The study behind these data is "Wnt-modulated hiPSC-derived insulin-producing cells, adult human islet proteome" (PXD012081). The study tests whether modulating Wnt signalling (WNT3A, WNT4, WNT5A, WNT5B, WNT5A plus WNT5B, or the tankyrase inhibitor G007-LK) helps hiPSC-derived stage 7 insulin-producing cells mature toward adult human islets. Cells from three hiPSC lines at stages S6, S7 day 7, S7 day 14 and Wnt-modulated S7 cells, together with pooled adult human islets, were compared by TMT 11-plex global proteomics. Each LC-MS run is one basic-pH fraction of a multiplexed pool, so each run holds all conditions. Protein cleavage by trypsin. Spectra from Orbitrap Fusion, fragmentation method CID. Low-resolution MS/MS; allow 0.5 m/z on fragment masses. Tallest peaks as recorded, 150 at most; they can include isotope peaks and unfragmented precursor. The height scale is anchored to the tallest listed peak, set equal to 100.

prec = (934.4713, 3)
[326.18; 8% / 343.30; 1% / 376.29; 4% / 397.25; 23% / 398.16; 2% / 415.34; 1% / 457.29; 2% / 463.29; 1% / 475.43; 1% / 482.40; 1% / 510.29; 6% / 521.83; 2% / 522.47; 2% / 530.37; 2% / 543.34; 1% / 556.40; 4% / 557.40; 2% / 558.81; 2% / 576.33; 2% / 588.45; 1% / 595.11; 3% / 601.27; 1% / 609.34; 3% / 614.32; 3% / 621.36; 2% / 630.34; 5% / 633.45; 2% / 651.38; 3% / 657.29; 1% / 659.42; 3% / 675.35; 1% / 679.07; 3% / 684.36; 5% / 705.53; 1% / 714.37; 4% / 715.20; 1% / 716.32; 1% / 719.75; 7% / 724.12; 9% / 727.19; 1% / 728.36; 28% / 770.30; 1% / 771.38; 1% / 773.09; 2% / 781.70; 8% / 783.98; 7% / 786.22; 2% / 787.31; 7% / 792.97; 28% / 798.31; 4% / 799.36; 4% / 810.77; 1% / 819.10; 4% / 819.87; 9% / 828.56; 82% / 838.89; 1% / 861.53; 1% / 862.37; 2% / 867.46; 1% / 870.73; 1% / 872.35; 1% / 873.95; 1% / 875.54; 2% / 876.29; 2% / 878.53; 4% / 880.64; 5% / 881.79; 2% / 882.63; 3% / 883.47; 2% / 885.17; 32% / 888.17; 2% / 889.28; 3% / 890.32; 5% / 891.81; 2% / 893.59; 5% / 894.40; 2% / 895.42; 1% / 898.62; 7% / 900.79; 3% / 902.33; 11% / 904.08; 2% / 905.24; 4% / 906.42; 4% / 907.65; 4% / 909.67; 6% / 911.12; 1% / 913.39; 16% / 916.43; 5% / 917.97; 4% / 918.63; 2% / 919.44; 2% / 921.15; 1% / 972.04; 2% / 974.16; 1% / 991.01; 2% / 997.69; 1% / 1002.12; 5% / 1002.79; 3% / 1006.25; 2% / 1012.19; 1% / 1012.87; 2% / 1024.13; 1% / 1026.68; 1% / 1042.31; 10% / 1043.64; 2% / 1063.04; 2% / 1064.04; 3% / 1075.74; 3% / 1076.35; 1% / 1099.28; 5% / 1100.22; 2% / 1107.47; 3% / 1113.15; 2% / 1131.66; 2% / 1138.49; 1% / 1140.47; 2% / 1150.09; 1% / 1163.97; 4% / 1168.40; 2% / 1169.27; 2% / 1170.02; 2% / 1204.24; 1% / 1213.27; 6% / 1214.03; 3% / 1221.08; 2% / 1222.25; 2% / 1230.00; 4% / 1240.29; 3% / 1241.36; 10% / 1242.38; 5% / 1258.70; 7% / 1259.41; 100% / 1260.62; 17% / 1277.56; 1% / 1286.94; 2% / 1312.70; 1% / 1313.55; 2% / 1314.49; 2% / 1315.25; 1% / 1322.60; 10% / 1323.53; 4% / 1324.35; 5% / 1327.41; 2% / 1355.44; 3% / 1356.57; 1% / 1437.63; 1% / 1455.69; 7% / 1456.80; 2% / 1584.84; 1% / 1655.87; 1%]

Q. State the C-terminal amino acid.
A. T = threonine.

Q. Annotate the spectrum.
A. 1002.12: y17 2+; 556.40: b3 +[TMT6plex]-VQV; 684.36: b4 +Q; 799.36: b5 +D; 913.39: b6 +N; 1042.31: b7 +E; 1259.41: b9 +GC[Carbamidomethyl]; 1455.69: b11 +PV; 728.36: b11 2+; 792.97: b12 2+ +E; 828.56: b13 2+ +A; 885.17: b14 2+ +L; 916.43: y7-H2O; 1241.36: b9-H2O; 819.87: b13-H2O 2+ or b13-NH3 2+; 557.40: b3 isotope; 1456.80: b11 isotope

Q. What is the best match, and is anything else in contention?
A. [TMT6plex]-VQVQDNEGC[Carbamidomethyl]PVEALVK[TMT6plex]DNGNGT 90%

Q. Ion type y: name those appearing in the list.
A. y17.

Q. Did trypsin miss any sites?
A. The count is 1, after K16.